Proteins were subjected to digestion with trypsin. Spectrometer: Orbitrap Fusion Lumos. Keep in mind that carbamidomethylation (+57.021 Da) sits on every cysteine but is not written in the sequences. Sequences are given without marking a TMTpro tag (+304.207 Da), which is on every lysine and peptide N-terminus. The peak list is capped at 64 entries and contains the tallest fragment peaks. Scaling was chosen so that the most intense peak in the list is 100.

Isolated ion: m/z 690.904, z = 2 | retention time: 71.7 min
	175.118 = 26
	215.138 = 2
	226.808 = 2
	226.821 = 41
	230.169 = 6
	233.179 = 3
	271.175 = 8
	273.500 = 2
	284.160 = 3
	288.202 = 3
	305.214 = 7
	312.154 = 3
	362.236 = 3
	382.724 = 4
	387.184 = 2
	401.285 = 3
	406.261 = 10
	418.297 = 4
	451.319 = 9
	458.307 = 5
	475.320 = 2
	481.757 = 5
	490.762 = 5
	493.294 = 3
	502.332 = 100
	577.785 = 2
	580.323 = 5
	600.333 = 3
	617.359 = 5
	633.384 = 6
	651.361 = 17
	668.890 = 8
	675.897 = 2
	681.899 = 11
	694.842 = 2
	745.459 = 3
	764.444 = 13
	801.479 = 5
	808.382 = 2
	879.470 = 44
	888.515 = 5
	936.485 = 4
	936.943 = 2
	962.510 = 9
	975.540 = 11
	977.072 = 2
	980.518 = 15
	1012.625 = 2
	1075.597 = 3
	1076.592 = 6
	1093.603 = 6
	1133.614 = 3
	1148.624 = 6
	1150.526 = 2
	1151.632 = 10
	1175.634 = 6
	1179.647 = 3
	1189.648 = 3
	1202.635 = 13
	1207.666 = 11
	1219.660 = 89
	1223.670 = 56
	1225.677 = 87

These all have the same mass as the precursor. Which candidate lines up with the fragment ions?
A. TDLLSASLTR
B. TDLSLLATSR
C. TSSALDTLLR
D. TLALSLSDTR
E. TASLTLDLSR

C (TSSALDTLLR). Matched b and y ions: 3 for A, 3 for B, 16 for C, 3 for D and 3 for E.

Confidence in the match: confident, 99%
Explained peaks:
ion	m/z
y1	175.118
internal TL	215.138
y2-NH3	271.175
y2	288.202
cleaved tag	305.214
internal SALD	387.184
y3	401.285
b1	406.261
b2	493.294
y4	502.332
b3	580.323
y5-NH3	600.333
y5	617.359
b4	651.361
prec-H2O^2+	681.899
b5	764.444
y7	801.479
b6	879.470
y8	888.515
b7-H2O	962.510
y9	975.540
b7	980.518
b8-H2O	1075.597
b8	1093.603